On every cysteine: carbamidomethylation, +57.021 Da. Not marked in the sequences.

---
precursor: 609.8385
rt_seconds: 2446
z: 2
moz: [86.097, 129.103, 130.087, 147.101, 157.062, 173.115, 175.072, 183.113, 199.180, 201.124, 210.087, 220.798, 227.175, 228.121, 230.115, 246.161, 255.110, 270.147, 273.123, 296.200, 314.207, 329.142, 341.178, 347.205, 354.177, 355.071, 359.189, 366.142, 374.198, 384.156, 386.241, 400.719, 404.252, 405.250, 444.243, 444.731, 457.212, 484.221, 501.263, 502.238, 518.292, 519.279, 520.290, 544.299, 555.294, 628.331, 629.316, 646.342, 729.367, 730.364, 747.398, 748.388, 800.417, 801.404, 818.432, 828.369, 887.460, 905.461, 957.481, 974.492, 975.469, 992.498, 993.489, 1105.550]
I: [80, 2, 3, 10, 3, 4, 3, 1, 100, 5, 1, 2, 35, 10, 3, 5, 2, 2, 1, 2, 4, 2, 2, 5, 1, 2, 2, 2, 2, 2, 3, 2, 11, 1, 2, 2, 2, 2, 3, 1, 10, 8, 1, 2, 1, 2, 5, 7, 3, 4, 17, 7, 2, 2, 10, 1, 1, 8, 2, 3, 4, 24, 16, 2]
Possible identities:
- LLSSATQNGTVK (prob. 0.99)
Modified residues: none; Formula: C51H91N15O19; Calculated mass: 1217.6616 Da; Intensity explained: 78%; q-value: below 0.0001; From protein: Beta sliding clamp (dnaN, O06672); Neutral mass: 1217.662 Da; Stretches of unproven order: G9-K12
Fragment assignments:
- 86.097: imm L/I
- 129.103: y1-18
- 130.087: y1-17
- 157.062: int(SS-18)
- 175.072: int(SS)
- 183.113: int(LS-18)
- 199.180: a2
- 201.124: int(LS)
- 227.175: b2
- 230.115: int(TQ)
- 296.200: b3-18
- 314.207: b3
- 359.189: int(LSSA)
- 374.198: y7(2+)
- 386.241: y4-18
- 400.719: y8-18(2+)
- 404.252: y4
- 444.731: y9-17(2+)
- 501.263: y5-17
- 518.292: y5
- 544.299: y11-18(2+)
- 628.331: y6-18
- 629.316: y6-17
- 646.342: y6
- 730.364: y7-17
- 747.398: y7
- 800.417: y8-18
- 801.404: y8-17
- 818.432: y8
- 887.460: y9-18
- 905.461: y9
- 974.492: y10-18
- 975.469: y10-17
- 992.498: y10

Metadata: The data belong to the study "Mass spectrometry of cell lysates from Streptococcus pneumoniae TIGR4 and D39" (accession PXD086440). The study covers Streptococcus pneumoniae TIGR4 and Streptococcus pneumoniae D39. Cell lysates of Streptococcus pneumoniae strains TIGR4, a TIGR4 prp deletion mutant and D39 were fractionated by size-exclusion chromatography to identify an unknown protease. Protein bands from SDS-PAGE of the collected fractions were excised and identified by LC-MS/MS. Sample conditions: strain: D39; genotype: wild type; material: cell lysate; extract: size-exclusion fractions 4-5, >10 kDa, SDS-PAGE band. Enzymatic digestion was performed using trypsin. The mass spectrometer was Q Exactive HF.